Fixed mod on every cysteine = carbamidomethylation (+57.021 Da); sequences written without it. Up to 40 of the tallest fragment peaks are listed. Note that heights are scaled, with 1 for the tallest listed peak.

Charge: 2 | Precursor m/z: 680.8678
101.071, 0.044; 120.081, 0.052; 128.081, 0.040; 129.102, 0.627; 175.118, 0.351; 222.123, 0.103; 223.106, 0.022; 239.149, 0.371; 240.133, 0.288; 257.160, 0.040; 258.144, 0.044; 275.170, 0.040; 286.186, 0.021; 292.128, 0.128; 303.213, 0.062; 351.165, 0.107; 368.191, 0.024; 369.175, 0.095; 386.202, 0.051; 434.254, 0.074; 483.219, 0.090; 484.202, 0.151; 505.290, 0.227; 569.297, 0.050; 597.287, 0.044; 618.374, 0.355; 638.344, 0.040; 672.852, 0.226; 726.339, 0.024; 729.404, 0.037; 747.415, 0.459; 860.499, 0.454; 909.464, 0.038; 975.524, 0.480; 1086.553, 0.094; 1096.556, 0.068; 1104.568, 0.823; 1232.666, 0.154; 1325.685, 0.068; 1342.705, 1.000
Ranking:
- QKEDLELAMKR | 99%
Formula: C57H101N17O19S | Share of listed intensity explained: 65% | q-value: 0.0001 | Protein match: Serine/threonine-protein kinase 10 (STK10, O94804) | Position in protein: 702-712 | Observed mass: 1359.721 Da
Fragment annotation:
101.071,a1
175.118,y1
239.149,b2-H2O
240.133,b2-NH3
257.160,b2
258.144,int(KE)
286.186,y2-NH3
303.213,y2
368.191,b3-H2O
369.175,b3-NH3
386.202,b3
434.254,y3
483.219,b4-H2O
484.202,b4-NH3
505.290,y4
597.287,b5-NH3
618.374,y5
729.404,y6-H2O
747.415,y6
860.499,y7
909.464,b8-H2O
975.524,y8
1086.553,y9-H2O
1104.568,y9
1232.666,y10

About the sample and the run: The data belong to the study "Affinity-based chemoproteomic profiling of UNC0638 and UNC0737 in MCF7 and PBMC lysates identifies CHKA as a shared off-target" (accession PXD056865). organism=Homo sapiens. Affinity-based chemoproteomics was used to find protein targets of the G9a/GLP inhibitor UNC0638 and its inactive control UNC0737. A biotinylated UNC0638 analogue on streptavidin beads enriched binders from MCF7 or PBMC lysates pre-incubated with DMSO, UNC0638 or UNC0737 as competitors. The sample: strain: peripheral blood mononuclear cells; material: whole cell lysate; extract: affinity pull-down on immobilised UNC0965 (biotinylated UNC0638). enzyme=trypsin. Spectra were acquired on Q Exactive. These are deconvoluted peaks, so an ion of higher charge, the precursor included, can appear at its 1+ m/z.